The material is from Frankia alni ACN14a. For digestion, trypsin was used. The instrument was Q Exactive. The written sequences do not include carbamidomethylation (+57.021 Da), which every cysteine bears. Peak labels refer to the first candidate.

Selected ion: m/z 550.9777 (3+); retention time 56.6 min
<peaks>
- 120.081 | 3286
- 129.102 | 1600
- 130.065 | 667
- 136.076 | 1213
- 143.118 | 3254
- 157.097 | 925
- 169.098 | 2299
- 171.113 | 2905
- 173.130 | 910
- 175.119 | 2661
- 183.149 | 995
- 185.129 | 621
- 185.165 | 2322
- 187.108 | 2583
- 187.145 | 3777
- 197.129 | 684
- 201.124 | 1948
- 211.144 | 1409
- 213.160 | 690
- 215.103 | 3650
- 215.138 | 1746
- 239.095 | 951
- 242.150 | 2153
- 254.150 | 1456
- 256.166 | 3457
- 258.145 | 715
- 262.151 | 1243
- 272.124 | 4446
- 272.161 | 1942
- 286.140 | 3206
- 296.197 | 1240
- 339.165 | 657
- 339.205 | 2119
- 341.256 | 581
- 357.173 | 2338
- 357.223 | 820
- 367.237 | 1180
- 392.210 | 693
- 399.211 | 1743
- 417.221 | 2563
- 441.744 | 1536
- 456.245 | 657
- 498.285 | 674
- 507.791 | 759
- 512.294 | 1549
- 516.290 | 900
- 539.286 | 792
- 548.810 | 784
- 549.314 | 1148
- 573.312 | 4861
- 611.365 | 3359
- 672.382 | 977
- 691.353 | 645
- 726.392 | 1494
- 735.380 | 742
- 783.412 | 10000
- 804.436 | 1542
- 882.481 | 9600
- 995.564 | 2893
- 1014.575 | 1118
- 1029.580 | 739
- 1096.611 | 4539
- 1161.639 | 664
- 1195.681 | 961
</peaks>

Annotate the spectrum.
m/z 175.119: y1
m/z 262.151: y2
m/z 399.211: y3
m/z 512.294: y4
m/z 611.365: y5
m/z 726.392: y6
m/z 783.412: y7
m/z 392.210: y7^2+
m/z 882.481: y8
m/z 441.744: y8^2+
m/z 995.564: y9
m/z 498.285: y9^2+
m/z 1096.611: y10
m/z 548.810: y10^2+
m/z 1195.681: y11
m/z 215.103: b2
m/z 272.124: b3
m/z 456.245: b5
m/z 187.108: a2
m/z 129.102: internal VG-CO
m/z 143.118: internal GL-CO
m/z 157.097: internal VG
m/z 171.113: internal GL
m/z 173.130: internal VT-CO
m/z 185.129: internal LA
m/z 185.165: internal IV-CO
m/z 187.145: internal TI-CO
m/z 197.129: internal TI-H2O
m/z 201.124: internal VT
m/z 213.160: internal IV
m/z 215.138: internal TI
m/z 242.150: internal GLA
m/z 254.150: internal AVT-H2O
m/z 272.161: internal AVT
m/z 286.140: internal DGL

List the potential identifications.
  VDGLAVTIVGDVLHSR, confident

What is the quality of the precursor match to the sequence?
The calculated m/z is 550.9773, so the error is +0.7 ppm.

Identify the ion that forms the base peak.
m/z 783.412: y7, the last 7 residues (GDVLHSR), charge 1+.